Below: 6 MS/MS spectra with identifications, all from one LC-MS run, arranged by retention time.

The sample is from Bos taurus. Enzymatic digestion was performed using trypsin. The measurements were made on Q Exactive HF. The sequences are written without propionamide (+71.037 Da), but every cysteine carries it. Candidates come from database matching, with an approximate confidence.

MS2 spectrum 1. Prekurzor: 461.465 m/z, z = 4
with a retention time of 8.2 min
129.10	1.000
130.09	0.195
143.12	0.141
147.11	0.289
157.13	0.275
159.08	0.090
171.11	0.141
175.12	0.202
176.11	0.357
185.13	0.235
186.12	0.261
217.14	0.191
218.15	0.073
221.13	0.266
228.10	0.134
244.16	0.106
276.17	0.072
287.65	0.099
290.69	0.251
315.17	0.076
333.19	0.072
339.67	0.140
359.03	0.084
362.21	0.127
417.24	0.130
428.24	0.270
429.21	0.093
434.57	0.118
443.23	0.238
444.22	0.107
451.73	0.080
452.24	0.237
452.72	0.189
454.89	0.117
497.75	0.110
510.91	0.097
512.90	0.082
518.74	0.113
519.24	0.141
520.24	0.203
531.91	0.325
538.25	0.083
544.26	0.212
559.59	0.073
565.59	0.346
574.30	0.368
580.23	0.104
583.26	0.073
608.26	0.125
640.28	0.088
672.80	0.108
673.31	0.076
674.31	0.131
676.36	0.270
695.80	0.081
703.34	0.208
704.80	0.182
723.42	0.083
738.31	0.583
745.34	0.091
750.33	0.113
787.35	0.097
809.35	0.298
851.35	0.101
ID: FTGKENEGKEM[+15.9949]DQNAK isolated at M+1
P(correct): 99%
Modified residues: oxidation on M11; Theoretical neutral mass: 1840.8261 Da; Organism: Bos taurus; Residues whose order the peaks leave open: G8-K9, E10-N14
Peak identities:
147.11,y1
218.15,y2
851.35,y7
518.74,y9²⁺
583.26,y10²⁺
640.28,y11²⁺
704.80,y12²⁺
512.90,y13³⁺
531.91,y14³⁺
565.59,y15³⁺
129.10,y1-H2O
130.09,y1-NH3
315.17,y3-NH3
443.23,y4-NH3
787.35,y7-CH4SO
672.80,y12-CH4SO²⁺
695.80,y12-H2O²⁺
221.13,a2
429.21,internal GKEN
519.24,y9²⁺ iso1

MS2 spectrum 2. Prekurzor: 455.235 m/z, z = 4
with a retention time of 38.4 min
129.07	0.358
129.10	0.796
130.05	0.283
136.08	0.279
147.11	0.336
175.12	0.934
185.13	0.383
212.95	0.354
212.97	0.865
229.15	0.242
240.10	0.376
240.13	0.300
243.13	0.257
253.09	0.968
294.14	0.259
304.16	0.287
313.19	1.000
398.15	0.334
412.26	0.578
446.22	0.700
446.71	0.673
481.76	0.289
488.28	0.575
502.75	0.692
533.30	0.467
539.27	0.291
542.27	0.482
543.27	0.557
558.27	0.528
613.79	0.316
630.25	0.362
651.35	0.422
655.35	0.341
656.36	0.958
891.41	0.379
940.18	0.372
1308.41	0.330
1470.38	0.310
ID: IAQLEEQLDNETKER isolated at M+2
P(correct): 99%
Modified residues: none; Theoretical neutral mass: 1814.9010 Da; Residues whose order the peaks leave open: I1-A2, L4-Q7, D9-E11, T12-K13
Peak identities:
175.12,y1
304.16,y2
533.30,y4
891.41,y7
446.22,y7²⁺
502.75,y8²⁺
185.13,b2
313.19,b3
558.27,y9-NH3²⁺

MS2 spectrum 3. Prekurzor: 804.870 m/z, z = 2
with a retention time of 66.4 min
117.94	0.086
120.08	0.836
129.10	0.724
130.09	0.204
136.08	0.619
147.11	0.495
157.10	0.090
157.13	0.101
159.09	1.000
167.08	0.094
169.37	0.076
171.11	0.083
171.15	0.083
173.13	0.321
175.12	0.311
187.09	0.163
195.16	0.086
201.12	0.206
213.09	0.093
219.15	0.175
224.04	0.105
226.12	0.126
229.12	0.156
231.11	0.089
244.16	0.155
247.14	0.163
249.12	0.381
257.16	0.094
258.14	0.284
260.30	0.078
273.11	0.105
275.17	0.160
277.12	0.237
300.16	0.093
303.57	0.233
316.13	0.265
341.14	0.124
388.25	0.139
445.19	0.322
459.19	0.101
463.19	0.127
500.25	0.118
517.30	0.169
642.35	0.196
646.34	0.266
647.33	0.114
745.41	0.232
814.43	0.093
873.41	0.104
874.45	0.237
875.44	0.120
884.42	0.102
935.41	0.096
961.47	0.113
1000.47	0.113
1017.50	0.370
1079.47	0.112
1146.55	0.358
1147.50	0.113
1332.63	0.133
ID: EFWEE[+14.0157]EVEEIQK
P(correct): 90%
Modified residues: methylation on E5; Theoretical neutral mass: 1607.7355 Da; Organism: Bos taurus; Residues whose order the peaks leave open: E1-F2
Peak identities:
147.11,y1
275.17,y2
388.25,y3
517.30,y4
646.34,y5
745.41,y6
874.45,y7
1017.50,y8
1146.55,y9
1332.63,y10
277.12,b2
463.19,b3
129.10,y1-H2O
130.09,y1-NH3
257.16,y2-H2O
258.14,y2-NH3
1000.47,y8-NH3
500.25,y8-H2O²⁺
445.19,b3-H2O
249.12,a2
201.12,internal EV-CO
229.12,internal EV
273.11,internal EE[+14.0157]
316.13,internal WE
459.19,internal WEE[+14.0157]
120.08,imm. F
159.09,imm. W

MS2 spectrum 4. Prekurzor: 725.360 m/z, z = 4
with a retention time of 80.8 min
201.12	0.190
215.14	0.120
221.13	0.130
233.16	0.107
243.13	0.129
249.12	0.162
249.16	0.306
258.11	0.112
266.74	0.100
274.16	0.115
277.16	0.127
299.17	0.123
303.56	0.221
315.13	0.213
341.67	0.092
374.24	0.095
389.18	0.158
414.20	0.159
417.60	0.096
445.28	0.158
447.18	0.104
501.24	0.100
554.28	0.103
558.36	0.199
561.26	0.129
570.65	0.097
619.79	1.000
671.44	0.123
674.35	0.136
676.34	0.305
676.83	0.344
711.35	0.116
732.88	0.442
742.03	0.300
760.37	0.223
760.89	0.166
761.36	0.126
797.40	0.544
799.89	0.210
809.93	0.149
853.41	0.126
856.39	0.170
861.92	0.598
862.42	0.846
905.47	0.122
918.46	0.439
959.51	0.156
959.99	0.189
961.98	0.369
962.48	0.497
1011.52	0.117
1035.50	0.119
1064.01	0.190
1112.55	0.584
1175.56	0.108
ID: GQEVFIPGFSIEELLPERPEEYYR isolated at M+1
P(correct): 90%
Modified residues: none; Theoretical neutral mass: 2896.4283 Da; Organism: Bos taurus; Residues whose order the peaks leave open: G1-E3, P16-R18, P19-E21, Y22-R24
Peak identities:
501.24,y3
856.39,y6
619.79,y9²⁺
676.34,y10²⁺
732.88,y11²⁺
797.40,y12²⁺
861.92,y13²⁺
918.46,y14²⁺
961.98,y15²⁺
1035.50,y16²⁺
1064.01,y17²⁺
1112.55,y18²⁺
742.03,y18³⁺
315.13,b3
414.20,b4
561.26,b5
674.35,b6
853.41,y13-NH3²⁺
201.12,internal SI
215.14,internal IE-CO
243.13,internal IE
258.11,internal QE
676.83,y10²⁺ iso1
862.42,y13²⁺ iso1
962.48,y15²⁺ iso1

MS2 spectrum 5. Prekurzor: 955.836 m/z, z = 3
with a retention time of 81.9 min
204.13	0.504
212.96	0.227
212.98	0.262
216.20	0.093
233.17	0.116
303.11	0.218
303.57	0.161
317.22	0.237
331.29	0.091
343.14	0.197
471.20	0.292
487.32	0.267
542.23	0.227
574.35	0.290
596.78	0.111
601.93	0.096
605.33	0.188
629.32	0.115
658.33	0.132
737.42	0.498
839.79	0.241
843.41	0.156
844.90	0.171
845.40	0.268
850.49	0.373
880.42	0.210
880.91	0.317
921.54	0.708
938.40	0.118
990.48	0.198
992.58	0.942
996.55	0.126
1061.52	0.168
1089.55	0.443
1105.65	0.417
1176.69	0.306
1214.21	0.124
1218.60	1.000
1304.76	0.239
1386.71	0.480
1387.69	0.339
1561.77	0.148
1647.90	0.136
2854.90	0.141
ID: FLDDERTLVEPACGAALAAIYSGLLGK isolated at M+1
P(correct): 99%
Modified residues: only the fixed ones; Theoretical neutral mass: 2863.4790 Da; Organism: Bos taurus; Residues whose order the peaks leave open: F1-L8, G14-A15, G23-L24, G26-K27
Peak identities:
204.13,y2
317.22,y3
487.32,y5
574.35,y6
737.42,y7
850.49,y8
921.54,y9
992.58,y10
1105.65,y11
1176.69,y12
1304.76,y14
990.48,b8
1089.55,b9
1218.60,b10
658.33,b11²⁺
1386.71,b12
844.90,b15²⁺
880.42,b16²⁺
233.17,a2
303.11,internal ACG
343.14,internal PAC
471.20,internal PACGA
845.40,b15²⁺ iso1

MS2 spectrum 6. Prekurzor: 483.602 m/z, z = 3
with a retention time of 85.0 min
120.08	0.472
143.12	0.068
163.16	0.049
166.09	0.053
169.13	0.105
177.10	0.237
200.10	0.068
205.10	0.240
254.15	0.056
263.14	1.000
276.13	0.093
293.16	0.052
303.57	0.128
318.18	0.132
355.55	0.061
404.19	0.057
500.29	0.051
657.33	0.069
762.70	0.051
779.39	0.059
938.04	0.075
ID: GFAQPVGVFLGIPF
P(correct): 90%
Modified residues: none; Theoretical neutral mass: 1447.7864 Da; Organism: Bos taurus; Peptide ends: one end was not made by the enzyme; Residues whose order the peaks leave open: G1-F2, P5-G7, V8-I12
Peak identities:
166.09,y1
263.14,y2
205.10,b2
276.13,b3
404.19,b4
657.33,b7
177.10,a2
200.10,internal AQ
254.15,internal PVG
318.18,internal FLG
120.08,imm. F